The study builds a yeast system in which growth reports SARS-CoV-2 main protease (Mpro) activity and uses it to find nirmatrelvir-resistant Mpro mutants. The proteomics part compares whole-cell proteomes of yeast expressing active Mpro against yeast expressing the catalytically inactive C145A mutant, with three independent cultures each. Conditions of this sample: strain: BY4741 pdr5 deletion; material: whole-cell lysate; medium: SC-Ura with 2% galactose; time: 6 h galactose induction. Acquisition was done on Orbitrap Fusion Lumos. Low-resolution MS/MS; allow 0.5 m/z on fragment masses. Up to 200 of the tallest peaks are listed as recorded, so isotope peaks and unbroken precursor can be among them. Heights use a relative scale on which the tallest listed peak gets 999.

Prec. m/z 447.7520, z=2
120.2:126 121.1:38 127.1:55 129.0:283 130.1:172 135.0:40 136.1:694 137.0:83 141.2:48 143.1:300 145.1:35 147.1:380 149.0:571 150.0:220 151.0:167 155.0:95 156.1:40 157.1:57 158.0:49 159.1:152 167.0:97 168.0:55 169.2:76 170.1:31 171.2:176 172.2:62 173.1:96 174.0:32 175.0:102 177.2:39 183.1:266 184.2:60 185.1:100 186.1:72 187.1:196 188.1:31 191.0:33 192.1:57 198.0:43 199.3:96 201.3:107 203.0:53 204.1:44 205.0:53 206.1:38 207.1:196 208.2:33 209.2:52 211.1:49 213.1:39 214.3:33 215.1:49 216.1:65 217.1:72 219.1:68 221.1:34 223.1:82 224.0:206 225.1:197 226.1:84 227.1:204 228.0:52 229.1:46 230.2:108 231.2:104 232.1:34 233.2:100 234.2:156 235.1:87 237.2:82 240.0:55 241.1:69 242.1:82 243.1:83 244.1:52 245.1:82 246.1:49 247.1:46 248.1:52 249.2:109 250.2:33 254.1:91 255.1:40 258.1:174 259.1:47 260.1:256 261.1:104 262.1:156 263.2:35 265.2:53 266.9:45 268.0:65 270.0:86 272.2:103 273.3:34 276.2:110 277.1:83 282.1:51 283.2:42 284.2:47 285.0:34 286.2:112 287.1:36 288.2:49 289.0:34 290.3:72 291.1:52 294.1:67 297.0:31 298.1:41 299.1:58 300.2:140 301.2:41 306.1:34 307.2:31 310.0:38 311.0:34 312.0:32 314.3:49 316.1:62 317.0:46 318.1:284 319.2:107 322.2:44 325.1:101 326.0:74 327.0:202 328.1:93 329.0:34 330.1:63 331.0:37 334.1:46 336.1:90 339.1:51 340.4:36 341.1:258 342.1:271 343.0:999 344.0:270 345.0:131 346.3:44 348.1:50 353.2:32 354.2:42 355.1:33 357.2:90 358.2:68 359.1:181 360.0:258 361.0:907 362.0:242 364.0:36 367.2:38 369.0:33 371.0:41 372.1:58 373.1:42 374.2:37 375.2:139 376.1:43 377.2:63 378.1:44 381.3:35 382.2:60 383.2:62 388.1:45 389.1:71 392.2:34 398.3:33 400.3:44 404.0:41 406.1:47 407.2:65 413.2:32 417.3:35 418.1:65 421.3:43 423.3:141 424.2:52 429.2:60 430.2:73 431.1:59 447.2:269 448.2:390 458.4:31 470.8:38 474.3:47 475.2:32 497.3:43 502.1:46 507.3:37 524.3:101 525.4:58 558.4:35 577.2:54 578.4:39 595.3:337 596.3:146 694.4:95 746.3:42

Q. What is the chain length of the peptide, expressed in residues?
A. Residue count: 8.

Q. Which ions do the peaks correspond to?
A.
147.1 → y1 +K
260.1 → y2 +L
423.3 → y3 +Y
524.3 → y4 +T
595.3 → y5 +A
694.4 → y6 +V
300.2 → b3 +[+42.0106]-SAV
129.0 → y1-H2O
183.1 → b2-H2O
173.1 → a2
272.2 → a3
136.1 → immonium Y
424.2 → y3 13C
596.3 → y5 13C

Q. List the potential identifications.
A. {"[+42.0106]-SAVATYLK": "high"}

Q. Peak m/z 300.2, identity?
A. m/z 300.2: b3, the first 3 residues (SAV), charge 1+.